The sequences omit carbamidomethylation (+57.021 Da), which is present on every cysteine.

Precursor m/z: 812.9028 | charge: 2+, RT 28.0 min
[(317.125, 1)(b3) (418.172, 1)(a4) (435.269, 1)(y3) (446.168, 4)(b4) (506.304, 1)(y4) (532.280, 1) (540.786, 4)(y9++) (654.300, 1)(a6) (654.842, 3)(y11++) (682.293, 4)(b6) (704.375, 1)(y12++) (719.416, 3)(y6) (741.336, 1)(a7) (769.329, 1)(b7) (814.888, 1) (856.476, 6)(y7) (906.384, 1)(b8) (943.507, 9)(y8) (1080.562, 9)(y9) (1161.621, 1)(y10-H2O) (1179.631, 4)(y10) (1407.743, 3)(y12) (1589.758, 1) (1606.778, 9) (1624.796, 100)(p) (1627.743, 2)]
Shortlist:
- GCVEVHSHNVAFIR - 99%
Elemental formula: C70H109N23O20S | Precursor mass error: -1.8 ppm | Matched intensity: 92% | Cleavages seen: 9 of 13 | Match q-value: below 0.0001 | Residues whose order the peaks leave open: G1-C2, N9-V10, F12-R14

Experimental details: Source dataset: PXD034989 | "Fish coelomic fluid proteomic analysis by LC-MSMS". Digestion of the proteins employed trypsin. The instrument in this experiment was timsTOF Pro.